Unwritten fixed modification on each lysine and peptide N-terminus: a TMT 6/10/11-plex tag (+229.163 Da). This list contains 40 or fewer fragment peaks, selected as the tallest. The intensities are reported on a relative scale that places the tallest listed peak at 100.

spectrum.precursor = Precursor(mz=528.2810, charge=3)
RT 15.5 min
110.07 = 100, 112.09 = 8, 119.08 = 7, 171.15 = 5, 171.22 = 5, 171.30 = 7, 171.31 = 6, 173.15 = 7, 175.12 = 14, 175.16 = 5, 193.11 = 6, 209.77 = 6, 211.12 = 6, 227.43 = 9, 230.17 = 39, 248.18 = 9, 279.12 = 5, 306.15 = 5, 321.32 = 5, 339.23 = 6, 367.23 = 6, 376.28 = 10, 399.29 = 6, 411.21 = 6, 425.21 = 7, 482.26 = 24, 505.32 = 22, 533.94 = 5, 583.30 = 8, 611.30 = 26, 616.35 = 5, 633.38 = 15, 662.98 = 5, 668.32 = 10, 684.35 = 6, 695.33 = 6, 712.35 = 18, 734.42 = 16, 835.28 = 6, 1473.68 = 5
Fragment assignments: 376.28 = y1 +K, 505.32 = y2 +E, 633.38 = y3 +Q, 734.42 = y4 +T, 367.23 = b1 +H, 482.26 = b2 +D, 611.30 = b3 +E, 306.15 = b3^2, 712.35 = b4 +T, 425.21 = b5^2 +H, 616.35 = y3-17, 339.23 = a1, 583.30 = a3, 684.35 = a4, 110.07 = imm(H), 230.17 = intact tag
Peptide call: HDETHTQEK
Estimated confidence: 0.99
Modified residues: only the fixed ones; Theoretical neutral mass: 1581.8153 Da; Explained intensity: 66%; Protein's organism: Homo sapiens

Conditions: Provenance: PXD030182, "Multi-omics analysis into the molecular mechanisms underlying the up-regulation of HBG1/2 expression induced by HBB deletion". The specimen is from Homo sapiens. Sample details: strain: HUDEP2; material: cells; mixed conditions: wild type and HBB knockout. For digestion, trypsin was used. Peptides were fragmented with HCD and the spectra were recorded on LTQ Orbitrap.